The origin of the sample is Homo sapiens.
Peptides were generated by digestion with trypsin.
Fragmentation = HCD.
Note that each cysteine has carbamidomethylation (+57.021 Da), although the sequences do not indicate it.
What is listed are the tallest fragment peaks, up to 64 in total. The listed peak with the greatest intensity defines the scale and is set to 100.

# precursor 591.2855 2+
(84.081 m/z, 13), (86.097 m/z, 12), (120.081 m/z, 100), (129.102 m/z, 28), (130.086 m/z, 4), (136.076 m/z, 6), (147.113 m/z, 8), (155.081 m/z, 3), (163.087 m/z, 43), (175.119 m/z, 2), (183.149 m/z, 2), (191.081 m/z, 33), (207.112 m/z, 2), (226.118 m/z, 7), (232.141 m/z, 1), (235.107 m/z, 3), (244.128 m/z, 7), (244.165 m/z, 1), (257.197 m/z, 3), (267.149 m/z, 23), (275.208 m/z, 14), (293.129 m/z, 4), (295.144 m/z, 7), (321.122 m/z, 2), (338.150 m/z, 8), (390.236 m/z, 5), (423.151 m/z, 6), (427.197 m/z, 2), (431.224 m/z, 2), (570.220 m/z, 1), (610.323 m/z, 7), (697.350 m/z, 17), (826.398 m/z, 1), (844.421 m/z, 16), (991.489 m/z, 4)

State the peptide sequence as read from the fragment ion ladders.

The precursor at m/z 591.2855 with charge 2+ has a neutral mass of 1180.556 Da.

y ladder, read from the C-terminal end, beginning with water plus a proton (19.018):
y1 147.113: +128.095 = K
y2 275.208: +128.095 = K
y3 390.236: +115.028 = D
y5 610.323: +220.087 = possibly G + Y (order not shown)
y6 697.350: +87.027 = S
y7 844.421: +147.071 = F
y8 991.489: +147.068 = F
From the final y ion to the whole peptide (MH+): 190.07 = F with the terminal +43.01

b-ion series, N-terminus onward, starting at 1.007 (a proton):
b1 191.081: +190.074 = F with the terminal +43.01
b2 338.150: +147.069 = F

Reading, N- to C-terminus: [+43.0058]-FFFS[220.087]DKK (unresolved stretches are given as masses).

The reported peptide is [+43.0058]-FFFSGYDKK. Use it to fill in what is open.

Gap 220.087 -> GY (220.085)
Peptide mass: 1180.555 Da (calculated).

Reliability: very strong
Peak labels: 84.08 -> imm K-NH3, 120.08 -> imm F, 129.10 -> y1-H2O, 130.09 -> y1-NH3, 136.08 -> imm Y, 147.11 -> y1, 163.09 -> a1, 191.08 -> b1, 207.11 -> int FS-CO, 235.11 -> int FS, 244.13 -> int DK, 257.20 -> y2-H2O, 267.15 -> int FF-CO, 275.21 -> y2, 295.14 -> int FF, 338.15 -> b2, 390.24 -> y3, 423.15 -> int SGYD, 610.32 -> y5, 697.35 -> y6, 844.42 -> y7, 991.49 -> y8